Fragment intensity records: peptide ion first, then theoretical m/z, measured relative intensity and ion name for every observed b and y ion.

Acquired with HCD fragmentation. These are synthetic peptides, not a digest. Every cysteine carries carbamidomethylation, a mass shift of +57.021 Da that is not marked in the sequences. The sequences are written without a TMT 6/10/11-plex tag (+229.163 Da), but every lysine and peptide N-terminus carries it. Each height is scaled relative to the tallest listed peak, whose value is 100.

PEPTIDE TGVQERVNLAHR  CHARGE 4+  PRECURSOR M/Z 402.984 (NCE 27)
156.593   7 "y(2)++"
175.119   15 "y(1)"
192.111   6 "y(3)++"
248.653   3 "y(4)++"
312.178   46 "y(2)"
331.218   3 "b(1)"
374.876   3 "y(9)+++"
383.215   36 "y(3)"
388.239   87 "b(2)"
433.259   7 "y(7)++"
450.759   6 "b(6)++"
487.308   26 "b(3)"
496.299   4 "y(4)"
497.781   43 "y(8)++"
500.293   10 "b(7)++"
557.314   100 "b(8)++"
561.810   69 "y(9)++"
613.856   30 "b(9)++"
615.366   2 "b(4)"
649.375   5 "b(10)++"

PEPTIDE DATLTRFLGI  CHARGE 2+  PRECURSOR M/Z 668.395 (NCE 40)
132.102   10 "y(1)"
189.123   21 "y(2)"
302.207   5 "y(3)"
345.197   63 "b(1)"
416.234   23 "b(2)"
444.261   65 "b(6)++"
517.282   60 "b(3)"
517.795   16 "b(7)++"
574.337   15 "b(8)++"
602.848   23 "b(9)++"
605.377   9 "y(5)"
630.366   88 "b(4)"
706.425   15 "y(6)"
731.414   23 "b(5)"
819.509   14 "y(7)"
920.556   15 "y(8)"
991.594   100 "y(9)"

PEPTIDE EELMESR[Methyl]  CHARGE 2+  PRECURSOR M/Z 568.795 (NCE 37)
189.135   44 "y(1)"
276.167   100 "y(2)"
359.213   20 "b(1)"
405.209   2 "y(3)"
488.255   31 "b(2)"
536.250   4 "y(4)"
601.339   42 "b(3)"
649.334   14 "y(5)"
732.380   36 "b(4)"
778.376   15 "y(6)"
861.423   46 "b(5)"
948.455   12 "b(6)"

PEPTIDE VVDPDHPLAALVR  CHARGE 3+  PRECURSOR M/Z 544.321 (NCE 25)
175.119   5 "y(1)"
329.239   3 "b(1)"
370.245   30 "y(7)++"
387.271   1 "y(3)"
428.307   2 "b(2)"
438.774   18 "y(8)++"
446.740   31 "b(6)++"
458.309   4 "y(4)"
495.266   3 "b(7)++"
496.288   2 "y(9)++"
529.346   15 "y(5)"
543.334   100 "b(3)"
544.814   83 "y(10)++"
551.808   4 "b(8)++"
587.327   3 "b(9)++"
622.845   3 "b(10)++"
642.430   10 "y(6)"
679.388   3 "b(11)++"
728.922   1 "b(12)++"
739.482   62 "y(7)"
755.414   35 "b(5)"
876.541   1 "y(8)"
892.473   11 "b(6)"

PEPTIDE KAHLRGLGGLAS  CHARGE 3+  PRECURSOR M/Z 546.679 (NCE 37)
106.050   28 "y(1)"
177.087   26 "y(2)"
294.218   8 "b(1)++"
329.736   4 "b(2)++"
398.266   13 "b(3)++"
454.808   7 "b(4)++"
532.858   6 "b(5)++"
587.428   4 "b(1)"
617.911   3 "b(7)++"
646.422   10 "b(8)++"
674.932   100 "b(9)++"
730.421   4 "y(8)"
731.475   47 "b(10)++"
766.993   5 "b(11)++"
795.524   2 "b(3)"
843.505   3 "y(9)"
980.564   3 "y(10)"
1051.601   4 "y(11)"

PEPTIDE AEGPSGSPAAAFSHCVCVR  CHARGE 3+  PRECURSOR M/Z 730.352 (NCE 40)
175.119   47 "y(1)"
274.187   7 "y(2)"
301.207   30 "b(1)"
415.692   14 "y(6)++"
430.250   36 "b(2)"
434.218   14 "y(3)"
459.208   9 "y(7)++"
487.271   76 "b(3)"
533.286   24 "y(4)"
671.356   31 "b(5)"
693.317   65 "y(5)"
728.378   55 "b(6)"
815.410   100 "b(7)"
830.376   31 "y(6)"
917.408   46 "y(7)"
983.500   20 "b(9)"
1054.537   12 "b(10)"
1064.476   37 "y(8)"
1125.574   12 "b(11)"
1135.514   26 "y(9)"
1206.551   18 "y(10)"
1277.588   10 "y(11)"
1374.641   13 "y(12)"

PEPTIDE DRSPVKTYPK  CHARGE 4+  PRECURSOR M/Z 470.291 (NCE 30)
237.168   15 "y(2)++"
251.153   32 "b(2)++"
294.669   33 "b(3)++"
318.700   3 "y(3)++"
345.197   12 "b(1)"
376.276   15 "y(1)"
381.241   9 "b(6)+++"
392.729   4 "b(5)++"
414.924   13 "b(7)+++"
459.955   34 "y(8)+++"
469.278   52 "b(8)+++"
473.328   100 "y(2)"
501.629   5 "b(9)+++"
511.989   20 "y(9)+++"
547.852   13 "y(5)++"
636.392   5 "y(3)"
645.913   44 "y(7)++"
689.429   19 "y(8)++"
737.440   4 "y(4)"